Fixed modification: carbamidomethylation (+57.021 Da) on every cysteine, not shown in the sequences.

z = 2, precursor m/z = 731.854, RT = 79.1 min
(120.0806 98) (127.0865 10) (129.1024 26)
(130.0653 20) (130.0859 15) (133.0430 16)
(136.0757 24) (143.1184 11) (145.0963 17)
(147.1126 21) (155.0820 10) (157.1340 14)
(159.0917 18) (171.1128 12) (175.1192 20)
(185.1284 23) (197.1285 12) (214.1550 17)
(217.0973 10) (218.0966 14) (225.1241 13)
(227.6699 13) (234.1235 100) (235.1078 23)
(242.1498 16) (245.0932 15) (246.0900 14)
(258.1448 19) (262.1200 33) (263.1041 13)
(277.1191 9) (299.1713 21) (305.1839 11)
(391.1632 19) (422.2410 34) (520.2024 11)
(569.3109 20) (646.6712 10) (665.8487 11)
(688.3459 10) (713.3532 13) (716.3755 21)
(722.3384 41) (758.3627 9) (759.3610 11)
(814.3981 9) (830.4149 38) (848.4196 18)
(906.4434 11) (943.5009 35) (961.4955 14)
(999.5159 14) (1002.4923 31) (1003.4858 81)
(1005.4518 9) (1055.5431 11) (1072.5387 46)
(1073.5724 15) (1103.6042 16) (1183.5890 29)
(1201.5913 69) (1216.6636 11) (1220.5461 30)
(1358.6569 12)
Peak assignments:
mz,ion
234.1235,a2
120.0806,Imm-F
1201.5913,y9
1072.5387,y8
830.4149,y6
943.5009,y7
422.2410,y3
262.1200,b2
1183.5890,y9-H2O
129.1024,y1-H2O
716.3755,y5
147.1126,y1
569.3109,y4
391.1632,b3
258.1448,y2-NH3
245.0932,b2-NH3
130.0859,y1-NH3
520.2024,b4
277.1191,int. FE
ID: NFEELNFFFQK, firm, 99%
Formula: C71H95N15O19
Share of listed intensity explained: 46%
Protein match: UDP-N-acetylhexosamine pyrophosphorylase (UAP1, Q16222)
Location: 41-51
Measured neutral mass: 1461.693 Da
Termini: one end was not made by the enzyme
Residues the ladder does not order: N1-F2, F9-Q10

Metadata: Sample species: Homo sapiens. Recorded for this sample: material: colon biopsy tissue; clinical group: severe ulcerative colitis; treatment: none (no infliximab history). Protein digestion was performed with trypsin. Run on Orbitrap Exploris 480, fragmented with HCD.